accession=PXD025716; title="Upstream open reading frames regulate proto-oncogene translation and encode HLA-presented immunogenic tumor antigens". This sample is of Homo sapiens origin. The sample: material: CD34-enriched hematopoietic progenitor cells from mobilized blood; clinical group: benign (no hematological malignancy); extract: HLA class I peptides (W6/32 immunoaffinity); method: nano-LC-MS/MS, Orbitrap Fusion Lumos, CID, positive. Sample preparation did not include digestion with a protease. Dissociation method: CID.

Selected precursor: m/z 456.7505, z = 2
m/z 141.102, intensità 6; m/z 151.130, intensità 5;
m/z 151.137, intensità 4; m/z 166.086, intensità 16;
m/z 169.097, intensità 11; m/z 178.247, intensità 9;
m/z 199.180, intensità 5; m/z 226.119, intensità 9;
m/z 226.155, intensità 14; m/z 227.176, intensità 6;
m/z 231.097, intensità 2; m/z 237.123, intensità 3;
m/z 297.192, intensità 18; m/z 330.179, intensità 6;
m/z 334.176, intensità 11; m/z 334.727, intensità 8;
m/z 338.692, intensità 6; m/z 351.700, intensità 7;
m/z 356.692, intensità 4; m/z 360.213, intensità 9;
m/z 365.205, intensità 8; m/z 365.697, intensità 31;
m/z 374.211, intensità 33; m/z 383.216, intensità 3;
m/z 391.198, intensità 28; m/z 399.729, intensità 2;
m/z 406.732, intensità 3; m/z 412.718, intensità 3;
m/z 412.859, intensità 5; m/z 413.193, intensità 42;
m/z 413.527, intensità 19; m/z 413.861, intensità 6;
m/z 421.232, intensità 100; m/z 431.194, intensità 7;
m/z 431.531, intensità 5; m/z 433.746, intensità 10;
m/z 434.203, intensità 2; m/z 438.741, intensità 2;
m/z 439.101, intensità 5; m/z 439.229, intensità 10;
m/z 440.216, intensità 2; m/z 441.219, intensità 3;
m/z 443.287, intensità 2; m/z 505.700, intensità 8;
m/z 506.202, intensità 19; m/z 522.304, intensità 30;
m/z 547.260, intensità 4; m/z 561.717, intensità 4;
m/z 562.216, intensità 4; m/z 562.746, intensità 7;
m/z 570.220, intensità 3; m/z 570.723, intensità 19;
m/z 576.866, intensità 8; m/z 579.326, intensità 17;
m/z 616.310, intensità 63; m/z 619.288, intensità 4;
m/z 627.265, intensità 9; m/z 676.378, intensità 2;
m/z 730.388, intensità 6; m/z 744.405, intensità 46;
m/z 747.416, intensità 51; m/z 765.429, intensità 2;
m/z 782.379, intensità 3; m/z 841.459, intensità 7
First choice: APKPQGPAF
Assignment confidence: very high
Mass error: -0.1 ppm
Source protein: Docking protein 1 (DOK1, Q99704)
Protein positions: 422-430
Protein's organism: Homo sapiens
Order taken from the database: P4-Q5
Peak annotations: {"a2": 141.102, "y1": 166.086, "b2": 169.097, "internal PQ": 226.119, "internal PK": 226.155, "y2": 237.123, "b3": 297.192, "b7-NH3++": 330.179, "y3": 334.176, "b7++": 338.692, "b8-H2O++": 365.205, "b8-NH3++": 365.697, "b8++": 374.211, "y4": 391.198, "y8-NH3++": 412.718, "y8++": 421.232, "b5": 522.304, "b6": 579.326, "y6": 616.310, "b7": 676.378, "b8-NH3": 730.388, "y7": 744.405, "b8": 747.416, "y8": 841.459}